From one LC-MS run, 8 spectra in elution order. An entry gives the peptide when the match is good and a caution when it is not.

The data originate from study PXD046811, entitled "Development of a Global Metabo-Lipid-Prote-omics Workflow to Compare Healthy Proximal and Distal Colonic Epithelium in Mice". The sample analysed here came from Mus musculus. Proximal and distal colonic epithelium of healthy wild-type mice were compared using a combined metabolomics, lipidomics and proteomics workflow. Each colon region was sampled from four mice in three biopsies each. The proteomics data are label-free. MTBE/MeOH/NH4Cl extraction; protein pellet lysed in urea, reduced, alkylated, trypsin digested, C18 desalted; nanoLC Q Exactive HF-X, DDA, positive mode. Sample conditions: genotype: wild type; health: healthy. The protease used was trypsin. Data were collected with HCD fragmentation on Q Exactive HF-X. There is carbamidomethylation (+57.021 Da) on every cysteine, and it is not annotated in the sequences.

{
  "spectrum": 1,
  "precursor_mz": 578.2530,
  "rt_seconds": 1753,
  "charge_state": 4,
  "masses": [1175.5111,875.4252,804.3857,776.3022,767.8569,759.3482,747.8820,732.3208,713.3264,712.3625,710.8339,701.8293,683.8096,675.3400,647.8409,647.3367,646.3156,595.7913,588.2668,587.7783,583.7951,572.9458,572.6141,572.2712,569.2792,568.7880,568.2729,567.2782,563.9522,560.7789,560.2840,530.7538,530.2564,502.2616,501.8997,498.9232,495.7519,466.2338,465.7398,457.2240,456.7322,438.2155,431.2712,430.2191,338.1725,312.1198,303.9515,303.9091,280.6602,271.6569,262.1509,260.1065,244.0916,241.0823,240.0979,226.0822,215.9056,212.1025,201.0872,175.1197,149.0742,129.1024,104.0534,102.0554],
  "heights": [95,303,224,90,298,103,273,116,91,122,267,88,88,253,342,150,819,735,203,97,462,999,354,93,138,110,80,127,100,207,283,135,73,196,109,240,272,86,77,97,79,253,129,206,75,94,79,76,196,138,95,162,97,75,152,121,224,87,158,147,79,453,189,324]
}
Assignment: MQNDSAENETAEGEEKRESR (fairly confident)
Chemical formula: C88H144N30O41S; Calculated mass: 2308.9826 Da; Source protein: Caldesmon 1 (Cald1, E9QA15)
Ion assignments: 646.3156 = y11²⁺, 595.7913 = y10²⁺, 102.0554 = imm. E, 767.8569 = y13²⁺, 495.7519 = y8²⁺, 710.8339 = y12²⁺, 104.0534 = imm. M, 260.1065 = b2, 175.1197 = y1, 759.3482 = y13-NH3²⁺, 262.1509 = y2, 701.8293 = y12-H2O²⁺

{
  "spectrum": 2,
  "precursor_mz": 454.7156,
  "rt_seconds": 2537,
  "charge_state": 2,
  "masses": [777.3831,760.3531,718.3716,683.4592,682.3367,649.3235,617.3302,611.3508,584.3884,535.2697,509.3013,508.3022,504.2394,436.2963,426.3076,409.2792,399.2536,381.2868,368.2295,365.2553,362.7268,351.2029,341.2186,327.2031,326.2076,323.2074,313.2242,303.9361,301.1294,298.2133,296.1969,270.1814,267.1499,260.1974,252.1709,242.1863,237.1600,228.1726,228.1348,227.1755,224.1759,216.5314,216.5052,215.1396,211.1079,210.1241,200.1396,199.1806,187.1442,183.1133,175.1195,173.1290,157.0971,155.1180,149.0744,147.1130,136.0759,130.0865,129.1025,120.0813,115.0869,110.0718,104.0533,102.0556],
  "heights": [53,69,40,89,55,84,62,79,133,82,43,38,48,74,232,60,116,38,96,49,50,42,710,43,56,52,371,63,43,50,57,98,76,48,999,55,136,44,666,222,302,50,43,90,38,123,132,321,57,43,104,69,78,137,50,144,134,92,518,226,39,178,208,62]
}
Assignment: MQEEMIK (leaning)
Ion assignments: 129.1025 = y1-H2O, 104.0533 = imm. M, 147.1130 = y1, 130.0865 = y1-NH3, 649.3235 = y5, 760.3531 = y6-NH3, 102.0556 = imm. E, 242.1863 = y2-H2O, 777.3831 = y6, 260.1974 = y2

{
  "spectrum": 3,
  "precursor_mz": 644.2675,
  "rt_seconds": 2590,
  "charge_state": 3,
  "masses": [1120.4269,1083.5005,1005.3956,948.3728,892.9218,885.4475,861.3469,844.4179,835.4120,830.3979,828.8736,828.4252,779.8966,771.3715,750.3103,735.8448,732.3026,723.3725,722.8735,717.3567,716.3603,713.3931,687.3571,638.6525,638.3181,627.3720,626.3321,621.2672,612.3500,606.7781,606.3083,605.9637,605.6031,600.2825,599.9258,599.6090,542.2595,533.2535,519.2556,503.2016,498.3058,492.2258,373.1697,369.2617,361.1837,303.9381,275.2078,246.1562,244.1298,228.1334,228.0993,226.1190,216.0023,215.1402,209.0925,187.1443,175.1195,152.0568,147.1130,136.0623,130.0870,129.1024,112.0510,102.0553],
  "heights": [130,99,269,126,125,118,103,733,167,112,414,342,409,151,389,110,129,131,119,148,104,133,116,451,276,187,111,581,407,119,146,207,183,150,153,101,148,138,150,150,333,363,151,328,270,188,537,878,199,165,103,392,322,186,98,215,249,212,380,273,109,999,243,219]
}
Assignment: no peptide assigned

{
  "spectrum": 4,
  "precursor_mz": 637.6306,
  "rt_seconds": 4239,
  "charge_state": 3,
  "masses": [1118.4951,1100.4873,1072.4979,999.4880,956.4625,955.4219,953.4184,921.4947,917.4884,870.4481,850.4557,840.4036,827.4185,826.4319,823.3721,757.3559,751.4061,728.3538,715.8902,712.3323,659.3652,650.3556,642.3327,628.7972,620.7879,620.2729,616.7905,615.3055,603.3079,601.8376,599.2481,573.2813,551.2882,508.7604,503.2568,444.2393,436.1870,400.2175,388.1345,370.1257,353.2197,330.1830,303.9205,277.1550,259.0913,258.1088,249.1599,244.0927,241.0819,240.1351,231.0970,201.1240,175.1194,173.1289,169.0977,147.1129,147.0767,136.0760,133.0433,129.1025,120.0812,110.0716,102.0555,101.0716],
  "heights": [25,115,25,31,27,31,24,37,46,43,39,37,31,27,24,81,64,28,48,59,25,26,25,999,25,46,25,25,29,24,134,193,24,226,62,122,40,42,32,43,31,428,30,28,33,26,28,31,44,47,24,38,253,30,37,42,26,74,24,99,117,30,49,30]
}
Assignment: [-17.0265]-QKGHFFVEDQIYCEK (confident)
Chemical formula: C87H123N21O26S; Calculated mass: 1909.8669 Da; Source protein: PDZ and LIM domain protein 1 (Pdlim1, O70400)
Ion assignments: 599.2481 = y4, 120.0812 = imm. F, 129.1025 = y1-H2O, 136.0760 = imm. Y, 712.3323 = y5, 102.0555 = imm. E, 240.1351 = b2, 147.1129 = y1, 436.1870 = y3, 840.4036 = y6, 827.4185 = b7, 955.4219 = y7, 101.0716 = imm. Q, 110.0716 = imm. H, 728.3538 = b6, 956.4625 = b8, 823.3721 = y6-NH3, 133.0433 = imm. C(cam)
Likely interfering peptide: TKSTGGAPTFNVTVTMTAK, 3+, precursor 638.00. Ions: 551.2882 = y5, 603.3079 = b7, 650.3556 = y6, 751.4061 = y7

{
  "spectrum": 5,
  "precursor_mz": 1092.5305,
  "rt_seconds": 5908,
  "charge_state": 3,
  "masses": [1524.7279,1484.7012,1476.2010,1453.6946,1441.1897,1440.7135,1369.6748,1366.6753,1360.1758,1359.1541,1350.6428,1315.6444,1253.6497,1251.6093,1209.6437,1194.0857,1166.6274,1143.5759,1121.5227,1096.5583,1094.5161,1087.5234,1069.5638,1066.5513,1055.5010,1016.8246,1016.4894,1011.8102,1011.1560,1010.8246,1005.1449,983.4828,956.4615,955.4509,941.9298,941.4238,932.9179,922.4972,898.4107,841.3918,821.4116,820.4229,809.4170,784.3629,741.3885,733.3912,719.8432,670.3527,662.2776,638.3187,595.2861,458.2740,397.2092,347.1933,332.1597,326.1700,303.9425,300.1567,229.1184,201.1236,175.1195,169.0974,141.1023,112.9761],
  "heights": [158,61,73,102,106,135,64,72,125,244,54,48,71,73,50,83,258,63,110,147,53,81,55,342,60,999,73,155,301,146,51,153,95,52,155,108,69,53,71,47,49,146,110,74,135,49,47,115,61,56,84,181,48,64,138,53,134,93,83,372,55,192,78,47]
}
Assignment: DIPAYSQDTFKVHYENNSPFLTITSMTR (fairly confident)
Chemical formula: C146H219N37O47S; Calculated mass: 3274.5605 Da; Source protein: Dolichyl-diphosphooligosaccharide--protein glycosyltransferase subunit 1 (Rpn1, Q91YQ5)
Ion assignments: 201.1236 = a2, 1166.6274 = y10, 741.3885 = y13²⁺, 809.4170 = y7, 595.2861 = y5, 229.1184 = b2, 1016.4894 = y26³⁺, 1253.6497 = y11, 1484.7012 = b13-H2O, 175.1195 = y1, 1069.5638 = y9, 326.1700 = b3, 922.4972 = y8, 397.2092 = b4
Likely interfering peptide: LSEDQEDCILYSSWLAEK, 2+, precursor 1093.50. Ions: 347.1933 = y3, 733.3912 = y6, 820.4229 = y7, 983.4828 = y8, 1209.6437 = y10, 1369.6748 = y11

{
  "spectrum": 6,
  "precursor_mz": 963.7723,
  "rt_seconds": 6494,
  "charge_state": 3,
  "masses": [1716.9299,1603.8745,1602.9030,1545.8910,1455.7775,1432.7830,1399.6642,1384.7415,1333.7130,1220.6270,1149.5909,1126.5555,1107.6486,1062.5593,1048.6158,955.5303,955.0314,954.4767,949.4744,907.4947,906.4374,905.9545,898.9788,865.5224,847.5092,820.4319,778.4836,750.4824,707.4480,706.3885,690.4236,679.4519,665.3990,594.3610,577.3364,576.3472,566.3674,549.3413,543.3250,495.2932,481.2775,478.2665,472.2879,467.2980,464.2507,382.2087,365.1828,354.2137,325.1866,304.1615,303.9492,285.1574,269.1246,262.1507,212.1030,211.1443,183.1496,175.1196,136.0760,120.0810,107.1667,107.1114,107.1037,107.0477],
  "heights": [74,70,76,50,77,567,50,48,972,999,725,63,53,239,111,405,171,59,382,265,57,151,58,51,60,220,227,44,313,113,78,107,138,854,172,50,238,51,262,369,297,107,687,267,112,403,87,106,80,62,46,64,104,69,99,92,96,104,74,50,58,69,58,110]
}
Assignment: DQAHFYFSQMPQIFDKLQDMDER (tentative)
Ion assignments: 175.1196 = y1, 136.0760 = imm. Y, 304.1615 = y2, 120.0810 = imm. F
Likely interfering peptide: LPNGLVIASLENYAPLSR, 2+, precursor 964.03. Ions: 211.1443 = b2, 262.1507 = y2, 325.1866 = b3, 382.2087 = b4, 472.2879 = y4, 495.2932 = b5, 543.3250 = y5, 594.3610 = b6, 706.3885 = y6, 707.4480 = b7, 778.4836 = b8, 820.4319 = y7, 949.4744 = y8, 1062.5593 = y9, 1149.5909 = y10, 1220.6270 = y11, 1333.7130 = y12, 1384.7415 = b13, 1432.7830 = y13, 1455.7775 = b14, 1716.9299 = y16

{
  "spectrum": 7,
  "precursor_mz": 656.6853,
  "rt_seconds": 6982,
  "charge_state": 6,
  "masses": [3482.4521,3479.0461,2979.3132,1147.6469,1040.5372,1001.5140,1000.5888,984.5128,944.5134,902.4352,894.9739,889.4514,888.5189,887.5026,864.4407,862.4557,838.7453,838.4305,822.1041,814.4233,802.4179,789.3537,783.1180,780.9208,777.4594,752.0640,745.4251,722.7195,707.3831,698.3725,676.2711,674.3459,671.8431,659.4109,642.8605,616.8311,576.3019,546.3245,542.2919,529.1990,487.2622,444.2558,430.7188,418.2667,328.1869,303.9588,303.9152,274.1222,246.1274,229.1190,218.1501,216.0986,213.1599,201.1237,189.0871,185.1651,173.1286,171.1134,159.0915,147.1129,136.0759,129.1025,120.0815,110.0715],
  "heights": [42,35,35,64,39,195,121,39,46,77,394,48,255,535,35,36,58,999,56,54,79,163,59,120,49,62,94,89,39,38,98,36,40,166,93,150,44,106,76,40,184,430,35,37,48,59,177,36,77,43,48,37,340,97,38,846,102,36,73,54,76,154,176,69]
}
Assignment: no confident match

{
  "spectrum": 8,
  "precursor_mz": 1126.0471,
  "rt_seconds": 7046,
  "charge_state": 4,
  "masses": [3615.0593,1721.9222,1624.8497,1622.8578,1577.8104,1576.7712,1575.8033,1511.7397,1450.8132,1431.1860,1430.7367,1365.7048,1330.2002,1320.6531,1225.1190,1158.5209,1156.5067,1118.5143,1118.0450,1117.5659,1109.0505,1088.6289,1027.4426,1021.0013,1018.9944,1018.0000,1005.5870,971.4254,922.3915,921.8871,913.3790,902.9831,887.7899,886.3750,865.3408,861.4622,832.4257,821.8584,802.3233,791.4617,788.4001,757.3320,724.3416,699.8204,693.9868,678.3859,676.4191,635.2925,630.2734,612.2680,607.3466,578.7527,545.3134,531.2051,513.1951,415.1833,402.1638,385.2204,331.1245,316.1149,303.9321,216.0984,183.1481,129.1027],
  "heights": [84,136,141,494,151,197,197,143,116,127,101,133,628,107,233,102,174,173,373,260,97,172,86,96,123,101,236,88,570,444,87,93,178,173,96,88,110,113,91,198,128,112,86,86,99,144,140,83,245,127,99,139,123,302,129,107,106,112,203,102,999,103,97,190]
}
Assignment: KKDYCGCMIIEDEEAPISITLDDTKPDGSMPAIMGFILAR (fairly confident)
Chemical formula: C194H314N48O64S5; Calculated mass: 4500.1395 Da; Source protein: Amine oxidase [flavin-containing] A (Maoa, Q64133)
Ion assignments: 1330.2002 = y25²⁺, 922.3915 = b15²⁺ isotope, 921.8871 = b15²⁺, 1225.1190 = y23²⁺, 1575.8033 = y15, 129.1027 = b2²⁺, 1156.5067 = b9, 1118.5143 = b19-NH3²⁺, 886.3750 = b14²⁺, 1088.6289 = y10, 676.4191 = y6, 578.7527 = b9²⁺, 1365.7048 = y26²⁺, 513.1951 = b8-H2O²⁺, 788.4001 = y15²⁺, 821.8584 = b13²⁺, 757.3320 = b12²⁺, 1018.0000 = y19²⁺, 902.9831 = y17²⁺, 913.3790 = b15-NH3²⁺, 699.8204 = b11²⁺, 635.2925 = b10²⁺